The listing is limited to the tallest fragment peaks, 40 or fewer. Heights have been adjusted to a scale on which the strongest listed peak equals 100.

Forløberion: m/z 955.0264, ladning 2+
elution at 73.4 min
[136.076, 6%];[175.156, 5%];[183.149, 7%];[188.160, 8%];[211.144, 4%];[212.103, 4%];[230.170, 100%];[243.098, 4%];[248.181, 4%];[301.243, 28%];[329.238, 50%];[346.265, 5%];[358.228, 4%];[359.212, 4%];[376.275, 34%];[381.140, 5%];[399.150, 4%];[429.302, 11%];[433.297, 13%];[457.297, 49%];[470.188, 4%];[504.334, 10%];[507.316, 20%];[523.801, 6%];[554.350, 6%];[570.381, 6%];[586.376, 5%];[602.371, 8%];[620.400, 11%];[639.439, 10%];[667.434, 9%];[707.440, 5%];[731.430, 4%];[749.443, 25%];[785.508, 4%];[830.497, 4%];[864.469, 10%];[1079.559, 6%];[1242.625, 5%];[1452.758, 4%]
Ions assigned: 230.170 intact tag, 329.238 b1, 457.297 b2, 376.275 y1, 301.243 a1, 749.443 y4, 507.316 y2, 620.400 y3, 429.302 a2, 864.469 y5, 639.439 a4, 667.434 b4, 183.149 internal-PI-CO, 554.350 b3, 1079.559 y8, 136.076 imm(Y), 1242.625 y9, 211.144 internal-PI, 1452.758 y11, 731.430 y4-H2O, 830.497 b5
Best hit: [+229.1629]-VQPIYGGTN[+0.9840]EIMK[+229.1629]
Estimated confidence: 99%
Formula: C80[13C]8H143N17[15N]2O25S; Error: -2.6 ppm; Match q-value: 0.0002; Organism: Mus musculus; Neutral mass: 1908.038 Da

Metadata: organism=Mus musculus. Mice were colonized from birth with the minimal microbiota Oligo-MM with or without Extibacter muris and fed a low-fat or high-fat diet for eight weeks. Liver proteomes were measured by TMT-labelled untargeted proteomics to assess the effect of E. muris colonization. Conditions of this sample: material: liver. The digestion used trypsin. The experiment used Q Exactive HF as its mass spectrometer.